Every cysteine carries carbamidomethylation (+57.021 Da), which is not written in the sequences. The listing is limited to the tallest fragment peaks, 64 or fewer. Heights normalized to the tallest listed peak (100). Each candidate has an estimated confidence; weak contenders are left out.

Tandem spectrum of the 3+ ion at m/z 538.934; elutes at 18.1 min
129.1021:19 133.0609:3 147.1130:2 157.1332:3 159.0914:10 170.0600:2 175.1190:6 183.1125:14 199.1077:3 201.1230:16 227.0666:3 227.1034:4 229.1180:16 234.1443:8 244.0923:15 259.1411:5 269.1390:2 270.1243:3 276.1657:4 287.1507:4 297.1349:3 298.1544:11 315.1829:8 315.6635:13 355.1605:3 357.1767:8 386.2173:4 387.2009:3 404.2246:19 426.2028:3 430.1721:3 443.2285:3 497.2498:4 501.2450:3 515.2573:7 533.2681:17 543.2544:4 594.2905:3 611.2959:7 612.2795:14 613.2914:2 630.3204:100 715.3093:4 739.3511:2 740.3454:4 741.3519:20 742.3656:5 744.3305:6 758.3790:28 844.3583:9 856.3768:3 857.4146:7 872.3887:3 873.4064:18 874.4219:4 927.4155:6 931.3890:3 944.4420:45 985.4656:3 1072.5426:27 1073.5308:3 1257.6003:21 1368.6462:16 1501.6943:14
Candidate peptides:
1. LDQWKADQPEQTR 0.99
Chemical formula: C69H107N21O24 | Calculated mass: 1613.7798 Da | Matched intensity: 70% | Bonds covered: 12 of 12 | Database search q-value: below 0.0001 | Protein match: Nuclear segregation protein (SMACR_01685, A0A8S9A1Y0) | Location: 418-430 | Species: Sordaria macrospora | Precursor neutral mass: 1613.780 Da
Marked peaks: 159.0914 [imm(W)], 175.1190 [y1], 199.1077 [PE-CO internal], 201.1230 [a2], 227.1034 [PE internal], 229.1180 [b2], 244.0923 [DQ internal], 259.1411 [y2-NH3], 276.1657 [y2], 315.1829 [WK internal], 315.6635 [y5++], 355.1605 [QPE internal], 357.1767 [b3], 386.2173 [y3-H2O], 387.2009 [y3-NH3], 404.2246 [y3], 430.1721 [DQW internal], 501.2450 [WKAD internal], 515.2573 [y4-H2O], 533.2681 [y4], 543.2544 [b4], 613.2914 [y5-NH3], 630.3204 [y5], 741.3519 [y6-NH3], 758.3790 [y6], 856.3768 [y7-NH3], 857.4146 [b7], 873.4064 [y7], 927.4155 [y8-NH3], 944.4420 [y8], 985.4656 [b8], 1072.5426 [y9], 1501.6943 [y12]

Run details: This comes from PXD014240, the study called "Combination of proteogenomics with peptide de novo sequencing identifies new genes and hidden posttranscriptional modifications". The sample analysed here came from Sordaria macrospora. Sample conditions: strain: R19027 (wild type); genotype: wild type; genome: PRJNA391581; material: mycelium; time: 7 days; medium: BMM liquid medium; method: trypsin digestion, pH 8. Digest: trypsin.